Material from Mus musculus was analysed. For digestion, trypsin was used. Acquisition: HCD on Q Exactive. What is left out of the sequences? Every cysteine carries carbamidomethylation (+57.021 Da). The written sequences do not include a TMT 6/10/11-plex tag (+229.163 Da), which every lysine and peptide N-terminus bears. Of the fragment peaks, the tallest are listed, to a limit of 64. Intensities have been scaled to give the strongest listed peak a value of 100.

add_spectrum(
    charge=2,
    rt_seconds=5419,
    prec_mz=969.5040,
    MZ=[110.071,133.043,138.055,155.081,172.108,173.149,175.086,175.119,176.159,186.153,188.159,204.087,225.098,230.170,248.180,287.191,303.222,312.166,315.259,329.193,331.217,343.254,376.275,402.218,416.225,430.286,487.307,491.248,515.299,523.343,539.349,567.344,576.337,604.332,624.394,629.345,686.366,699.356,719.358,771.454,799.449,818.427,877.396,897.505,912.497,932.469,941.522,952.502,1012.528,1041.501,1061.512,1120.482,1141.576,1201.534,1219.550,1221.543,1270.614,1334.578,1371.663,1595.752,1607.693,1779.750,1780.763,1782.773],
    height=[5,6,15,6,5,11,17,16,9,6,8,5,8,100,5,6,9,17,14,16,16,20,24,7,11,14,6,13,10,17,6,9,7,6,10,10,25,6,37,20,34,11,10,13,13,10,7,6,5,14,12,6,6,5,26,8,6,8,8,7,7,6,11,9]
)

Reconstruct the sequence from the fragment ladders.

The precursor sits at m/z 969.5040 with charge 2+, so the neutral mass is 1936.993 Da.

For the y series, read from the C-terminus and start from water plus a proton (19.018):
y1 376.275: +357.257 = K(+229.16)
y2 523.343: +147.068 = F
y3 624.394: +101.051 = T
y5 897.505: +273.111 = perhaps C(+57.02) + L/I, or S + W (order unknown)
y6 1012.528: +115.023 = D
y7 1141.576: +129.048 = E
y8 1270.614: +129.038 = E
y9 1371.663: +101.049 = T
y11 1595.752: +224.089 = perhaps H + S (order unknown)
Taking the last y ion from MH+ leaves 342.25 = L/I with the terminal +229.16

Reading from the N-terminal end, the b series starts at a proton (1.007):
b1 343.254: +342.247 = L/I with the terminal +229.16
b2 430.286: +87.032 = S
b3 567.344: +137.058 = H
b ion 1041.501: +474.157 = residues left unassigned
b ion 1201.534: +160.033 = C(+57.02)

Joining the ladders at b 1201.534 and y 624.394: 113.08 = L/I

ISHTEEDCLTFK, calculated mass 1936.997 Da, is the peptide that was matched. Caveat: nothing in these steps tells L from I.

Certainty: confident, 99%
Fragment annotation: y1 376.28, y2 523.34, y3 624.39, y5 897.51, y6 1012.53, y7 1141.58, y8 1270.61, y9 1371.66, y11 1595.75, b1 343.25, b2 430.29, b3 567.34, b7 1041.50, b8 1201.53, a1 315.26, a3 539.35, immonium H 110.07, immonium C(cam) 133.04, tag ion 230.17